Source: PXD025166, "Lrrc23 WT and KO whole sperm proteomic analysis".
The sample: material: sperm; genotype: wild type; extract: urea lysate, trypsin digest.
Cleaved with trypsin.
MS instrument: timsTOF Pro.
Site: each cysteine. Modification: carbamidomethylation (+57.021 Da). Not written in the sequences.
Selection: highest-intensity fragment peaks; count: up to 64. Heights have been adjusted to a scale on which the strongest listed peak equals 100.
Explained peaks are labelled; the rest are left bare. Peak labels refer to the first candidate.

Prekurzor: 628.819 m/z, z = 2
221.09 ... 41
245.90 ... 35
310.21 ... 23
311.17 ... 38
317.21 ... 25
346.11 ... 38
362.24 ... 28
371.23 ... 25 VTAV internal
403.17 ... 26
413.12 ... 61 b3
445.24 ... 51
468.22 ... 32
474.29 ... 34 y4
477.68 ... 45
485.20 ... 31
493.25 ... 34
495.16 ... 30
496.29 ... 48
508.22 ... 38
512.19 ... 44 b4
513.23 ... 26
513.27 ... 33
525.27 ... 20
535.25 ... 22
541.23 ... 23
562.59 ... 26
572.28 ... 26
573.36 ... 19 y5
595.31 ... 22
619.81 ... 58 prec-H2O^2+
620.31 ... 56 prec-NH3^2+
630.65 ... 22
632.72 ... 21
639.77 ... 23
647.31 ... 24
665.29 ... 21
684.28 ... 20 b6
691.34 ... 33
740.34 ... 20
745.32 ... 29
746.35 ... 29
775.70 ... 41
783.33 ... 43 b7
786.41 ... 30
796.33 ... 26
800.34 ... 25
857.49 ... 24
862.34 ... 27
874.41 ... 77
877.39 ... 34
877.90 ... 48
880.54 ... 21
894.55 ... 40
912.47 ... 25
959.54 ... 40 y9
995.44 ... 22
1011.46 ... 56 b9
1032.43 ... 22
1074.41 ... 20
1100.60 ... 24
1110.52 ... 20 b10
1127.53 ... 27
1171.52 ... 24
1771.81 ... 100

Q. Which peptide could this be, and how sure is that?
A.
#1 CHDVTAVVEVK (confidence 0.99)

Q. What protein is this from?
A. Secreted frizzled-related protein 3 (Frzb, P97401), residues 210 to 220.

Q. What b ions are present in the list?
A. b3, b4, b6, b7, b9 and b10.

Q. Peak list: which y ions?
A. y4, y5 and y9.